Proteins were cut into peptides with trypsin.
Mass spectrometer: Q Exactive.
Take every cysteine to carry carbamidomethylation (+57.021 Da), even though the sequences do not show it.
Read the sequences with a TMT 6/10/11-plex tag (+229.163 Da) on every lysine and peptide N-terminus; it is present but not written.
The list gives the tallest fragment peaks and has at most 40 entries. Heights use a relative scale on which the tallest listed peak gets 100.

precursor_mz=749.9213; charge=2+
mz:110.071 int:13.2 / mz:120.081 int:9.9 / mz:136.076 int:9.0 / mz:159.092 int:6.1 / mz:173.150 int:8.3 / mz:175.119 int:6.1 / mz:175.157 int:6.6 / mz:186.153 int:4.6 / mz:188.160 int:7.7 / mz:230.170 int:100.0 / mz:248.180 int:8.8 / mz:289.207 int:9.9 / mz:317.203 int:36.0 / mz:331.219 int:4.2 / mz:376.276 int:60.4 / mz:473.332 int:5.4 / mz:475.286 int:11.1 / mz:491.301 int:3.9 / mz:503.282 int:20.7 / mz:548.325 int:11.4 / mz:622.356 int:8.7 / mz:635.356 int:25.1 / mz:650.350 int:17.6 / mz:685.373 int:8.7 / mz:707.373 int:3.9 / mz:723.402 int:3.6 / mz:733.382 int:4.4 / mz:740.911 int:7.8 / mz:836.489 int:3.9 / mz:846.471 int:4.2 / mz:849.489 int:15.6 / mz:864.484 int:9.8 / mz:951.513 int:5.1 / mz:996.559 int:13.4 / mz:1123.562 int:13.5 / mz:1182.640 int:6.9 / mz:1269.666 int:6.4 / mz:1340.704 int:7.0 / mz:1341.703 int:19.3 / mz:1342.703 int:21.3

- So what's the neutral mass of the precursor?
  The value is 1497.828 Da, the product of (m/z − 1.00728) and 2.

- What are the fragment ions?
  230.170: intact tag
376.276: y1
317.203: b1
635.356: y4
503.282: b2
650.350: b3
849.489: y6
1123.562: b8
996.559: y7
548.325: y3
475.286: a2
289.207: a1
120.081: imm(F)
864.484: b5
622.356: a3
740.911: precursor-H2O++
1182.640: y8
159.092: imm(W)
951.513: b6
733.382: b4-H2O
846.471: b5-H2O
491.301: y2
836.489: a5

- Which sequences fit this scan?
    SWFTISGDK, probability 0.99

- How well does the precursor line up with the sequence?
  That is an error of +3.1 ppm, since the calculated m/z is 749.9189.

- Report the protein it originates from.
  Phosphatidylinositol-glycan-specific phospholipase D (GPLD1, A0A8P0PCS1), residues 636 to 644.

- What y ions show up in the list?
  y1, y2, y3, y4, y6, y7 and y8.